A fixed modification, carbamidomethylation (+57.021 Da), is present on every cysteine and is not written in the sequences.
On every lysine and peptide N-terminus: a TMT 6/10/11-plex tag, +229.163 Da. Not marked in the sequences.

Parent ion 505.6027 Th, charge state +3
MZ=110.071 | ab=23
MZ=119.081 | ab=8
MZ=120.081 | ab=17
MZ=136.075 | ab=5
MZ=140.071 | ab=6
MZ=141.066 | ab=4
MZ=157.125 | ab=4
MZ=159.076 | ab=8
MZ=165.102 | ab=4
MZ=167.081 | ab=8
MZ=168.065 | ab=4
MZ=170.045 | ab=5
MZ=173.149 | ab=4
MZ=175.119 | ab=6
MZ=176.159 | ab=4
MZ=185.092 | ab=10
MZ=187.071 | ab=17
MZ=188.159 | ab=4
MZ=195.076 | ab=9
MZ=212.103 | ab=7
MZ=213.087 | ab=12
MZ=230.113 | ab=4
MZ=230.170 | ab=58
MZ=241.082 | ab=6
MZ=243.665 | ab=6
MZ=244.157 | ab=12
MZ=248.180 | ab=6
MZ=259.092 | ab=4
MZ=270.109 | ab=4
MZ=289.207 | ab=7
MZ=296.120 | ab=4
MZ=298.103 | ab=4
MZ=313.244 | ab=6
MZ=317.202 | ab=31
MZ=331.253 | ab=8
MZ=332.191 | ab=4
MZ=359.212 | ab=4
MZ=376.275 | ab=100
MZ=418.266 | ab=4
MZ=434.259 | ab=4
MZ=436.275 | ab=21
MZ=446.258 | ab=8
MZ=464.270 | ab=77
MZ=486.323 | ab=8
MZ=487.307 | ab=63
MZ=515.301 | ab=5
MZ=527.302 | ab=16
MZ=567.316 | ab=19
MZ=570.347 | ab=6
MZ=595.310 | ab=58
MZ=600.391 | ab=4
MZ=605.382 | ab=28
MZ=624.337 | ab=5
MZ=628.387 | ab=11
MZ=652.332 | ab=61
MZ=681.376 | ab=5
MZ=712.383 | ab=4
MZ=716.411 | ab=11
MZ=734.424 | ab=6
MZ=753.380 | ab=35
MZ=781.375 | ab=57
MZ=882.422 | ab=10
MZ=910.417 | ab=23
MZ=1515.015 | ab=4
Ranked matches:
1. SFMGEETQK | firm
Calculated mass: 1513.7852 Da | Mass error: +0.7 ppm | Intensity explained: 77% | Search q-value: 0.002 | Measured neutral mass: 1513.786 Da
Marked peaks:
ion	m/z
y1	376.275
y3	605.382
y4	734.424
b1	317.202
b2	464.270
b3	595.310
b4	652.332
b5	781.375
b6	910.417
y2-H2O	486.323
y2-NH3	487.307
y2-NH3^2	244.157
y4-H2O	716.411
b2-H2O	446.258
a1	289.207
a2	436.275
a3	567.316
a4	624.337
a5	753.380
a6	882.422
internal GE-CO	159.076
internal GE	187.071
internal TQ-H2O	212.103
internal TQ	230.113
internal EE-H2O	241.082
internal EE	259.092
imm F	120.081
intact tag	230.170

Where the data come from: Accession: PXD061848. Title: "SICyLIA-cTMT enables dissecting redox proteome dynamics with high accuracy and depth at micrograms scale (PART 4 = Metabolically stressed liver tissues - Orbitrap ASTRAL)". The sample originates from Mus musculus. Liver lysed in SDS buffer with light iodoacetamide, DTT reduction and heavy iodoacetamide alkylation, TCA precipitation, Lys-C/trypsin digestion, TMT10plex labelling, high-pH reverse-phase fractionation into 7 fractions, nanoLC-MS/MS on Orbitrap Astral. Conditions of this sample: material: liver; mixed tmt channels: wild type and ob/ob liver. The protease here was trypsin. The measurements were made on Orbitrap Astral. Where isotope peaks gave a fragment's charge, it was converted to its singly charged m/z.